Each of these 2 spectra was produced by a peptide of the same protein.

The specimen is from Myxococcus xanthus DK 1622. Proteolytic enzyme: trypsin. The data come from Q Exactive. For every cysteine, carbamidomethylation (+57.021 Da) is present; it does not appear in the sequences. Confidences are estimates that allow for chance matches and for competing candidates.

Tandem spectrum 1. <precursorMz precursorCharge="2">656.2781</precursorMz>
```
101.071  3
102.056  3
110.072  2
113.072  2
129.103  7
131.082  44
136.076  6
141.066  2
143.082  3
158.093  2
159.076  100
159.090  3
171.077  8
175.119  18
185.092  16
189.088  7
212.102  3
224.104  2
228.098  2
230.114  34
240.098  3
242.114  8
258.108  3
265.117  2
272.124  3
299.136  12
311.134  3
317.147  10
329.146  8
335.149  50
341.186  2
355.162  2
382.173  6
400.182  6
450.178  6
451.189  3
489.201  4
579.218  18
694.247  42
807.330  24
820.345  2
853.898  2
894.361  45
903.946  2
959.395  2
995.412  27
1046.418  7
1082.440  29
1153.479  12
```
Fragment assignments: 102.056 -> imm E; 131.082 -> a2+; 141.066 -> b2-H2O+; 143.082 -> AA internal; 158.093 -> y1-NH3+; 159.076 -> b2+; 171.077 -> ST-H2O internal; 175.119 -> y1+; 189.088 -> ST internal; 212.102 -> b3-H2O+; 230.114 -> b3+; 299.136 -> b4-H2O+; 317.147 -> b4+; 335.149 -> y2+; 400.182 -> b5-H2O+; 450.178 -> y3+; 489.201 -> y8-H2O++; 579.218 -> y4+; 694.247 -> y5+; 807.330 -> y6+; 894.361 -> y7+; 959.395 -> b10-H2O+; 995.412 -> y8+; 1082.440 -> y9+; 1153.479 -> y10+
Assignment: SAASTSIDEDCR
Probability correct: 99%

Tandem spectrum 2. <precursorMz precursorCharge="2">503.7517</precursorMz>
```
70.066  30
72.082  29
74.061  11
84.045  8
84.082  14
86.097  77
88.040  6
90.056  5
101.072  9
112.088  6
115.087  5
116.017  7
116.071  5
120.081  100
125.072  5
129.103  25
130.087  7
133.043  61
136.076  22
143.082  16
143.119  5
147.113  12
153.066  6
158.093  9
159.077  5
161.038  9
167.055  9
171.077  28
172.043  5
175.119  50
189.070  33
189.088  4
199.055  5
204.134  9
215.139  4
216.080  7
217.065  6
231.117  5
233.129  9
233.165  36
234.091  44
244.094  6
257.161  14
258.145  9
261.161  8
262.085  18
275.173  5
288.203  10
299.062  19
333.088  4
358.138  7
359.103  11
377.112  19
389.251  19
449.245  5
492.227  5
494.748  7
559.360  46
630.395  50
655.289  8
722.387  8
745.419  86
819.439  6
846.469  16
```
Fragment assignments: 74.061 -> imm T; 86.097 -> imm L/I; 88.040 -> imm D; 112.088 -> imm R-NH3; 133.043 -> a1+; 158.093 -> y1-NH3+; 175.119 -> y1+; 215.139 -> LT internal; 234.091 -> a2+; 244.094 -> DAG internal; 262.085 -> b2+; 288.203 -> y2+; 359.103 -> b3-H2O+; 377.112 -> b3+; 389.251 -> y3+; 494.748 -> precursor-H2O++; 559.360 -> y5+; 630.395 -> y6+; 745.419 -> y7+; 846.469 -> y8+
Assignment: CTDAGLTLR
Probability correct: 99%

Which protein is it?
Lipoprotein (MXAN_5739, Q1D0E7).

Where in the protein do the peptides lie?
CTDAGLTLR (137-145), SAASTSIDEDCR (146-157).

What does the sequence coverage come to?
21 of 187 residues (11%).